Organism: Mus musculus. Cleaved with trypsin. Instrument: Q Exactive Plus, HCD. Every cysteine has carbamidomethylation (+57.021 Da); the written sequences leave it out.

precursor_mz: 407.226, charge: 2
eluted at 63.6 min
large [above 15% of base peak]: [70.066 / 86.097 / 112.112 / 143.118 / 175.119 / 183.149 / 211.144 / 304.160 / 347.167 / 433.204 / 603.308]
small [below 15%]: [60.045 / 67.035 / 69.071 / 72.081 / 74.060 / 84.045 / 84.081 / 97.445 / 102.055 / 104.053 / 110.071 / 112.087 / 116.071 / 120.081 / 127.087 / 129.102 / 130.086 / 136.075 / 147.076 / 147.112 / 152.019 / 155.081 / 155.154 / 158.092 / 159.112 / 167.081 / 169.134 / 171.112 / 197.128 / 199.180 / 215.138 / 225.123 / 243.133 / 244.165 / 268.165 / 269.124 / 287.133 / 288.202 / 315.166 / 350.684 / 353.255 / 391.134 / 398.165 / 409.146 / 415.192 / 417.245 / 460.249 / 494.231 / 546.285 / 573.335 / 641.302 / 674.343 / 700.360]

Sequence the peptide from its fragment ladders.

Taking the precursor at m/z 407.226 with its charge of 2+, we get a neutral mass of 812.437 Da.

y series | from C-terminus | start H2O + H+ (19.018):
y1 175.119: +156.101 = R
y2 304.160: +129.041 = E
y3 417.245: +113.085 = L/I
y4 546.285: +129.040 = E
y6 700.360: +154.075 = a gap (could be G + P, in either order)
End of the y ladder to MH+: 113.08 = L/I

b series, read from the N-terminus, beginning at a proton (1.007):
b2 171.112: +170.105 = a gap (could be A + V, or G + L/I, in either order)
b3 268.165: +97.053 = P

Joining the ladders at b 171.112 and y 700.360: 57.02 = G

The sequence assigned to this spectrum is LGPEIER, and its computed mass is 812.439 Da. Telling L from I takes more than these masses.

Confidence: good
Labelled peaks: 175.119 y1+; 304.160 y2+; 417.245 y3+; 546.285 y4+; 700.360 y6+; 350.684 y6++; 171.112 b2+; 268.165 b3+; 158.092 y1-NH3+; 287.133 y2-NH3+; 143.118 a2+; 70.066 imm P; 84.045 imm E-H2O; 86.097 imm L/I; 102.055 imm E; 112.087 imm R-NH3